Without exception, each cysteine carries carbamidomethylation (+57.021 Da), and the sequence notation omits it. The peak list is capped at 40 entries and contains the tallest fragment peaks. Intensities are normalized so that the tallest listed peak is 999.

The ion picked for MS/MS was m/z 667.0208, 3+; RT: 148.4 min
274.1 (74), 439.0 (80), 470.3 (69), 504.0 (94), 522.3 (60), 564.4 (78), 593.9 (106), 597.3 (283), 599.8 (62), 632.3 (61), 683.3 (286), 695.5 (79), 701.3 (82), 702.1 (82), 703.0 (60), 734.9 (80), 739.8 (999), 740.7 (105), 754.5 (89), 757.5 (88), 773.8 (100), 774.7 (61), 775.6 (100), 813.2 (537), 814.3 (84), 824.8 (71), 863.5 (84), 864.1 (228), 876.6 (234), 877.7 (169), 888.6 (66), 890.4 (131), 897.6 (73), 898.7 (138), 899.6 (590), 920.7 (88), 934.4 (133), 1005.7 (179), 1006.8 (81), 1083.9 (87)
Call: MAATFIGNSTAIQ[Deamidated]ELFKR (75%); MAATFIGN[Deamidated]STAIQELFKR (10%)
From protein: Tubulin beta-4A chain (TUBB4A, Q3ZBU7) | Species: Bos taurus | Neutral mass: 1998.041 Da
Fragment assignments for the first candidate: y(8) at 1005.7; y(10)(2+) at 597.3; y(12)(2+) at 683.3; y(13)(2+) at 739.8; y(14)(2+) at 813.2; y(15)(2+) at 863.5; y(16)(3+) at 599.8; b(3) at 274.1; b(5) at 522.3; b(15)(2+) at 775.6; y(7) or y(17)(2+) at 934.4; y(8) M+1 at 1006.8

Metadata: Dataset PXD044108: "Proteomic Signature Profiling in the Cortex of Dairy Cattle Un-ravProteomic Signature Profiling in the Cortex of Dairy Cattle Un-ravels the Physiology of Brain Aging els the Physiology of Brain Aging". organism=Bos taurus. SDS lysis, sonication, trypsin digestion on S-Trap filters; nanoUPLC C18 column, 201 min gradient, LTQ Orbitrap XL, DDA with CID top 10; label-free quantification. Recorded for this sample: material: brain cortex; health: healthy; treatment: adult (7-12 years). The sample was digested using trypsin. Peptides were fragmented with CID. The fragment scans are low resolution (about ±0.5 m/z).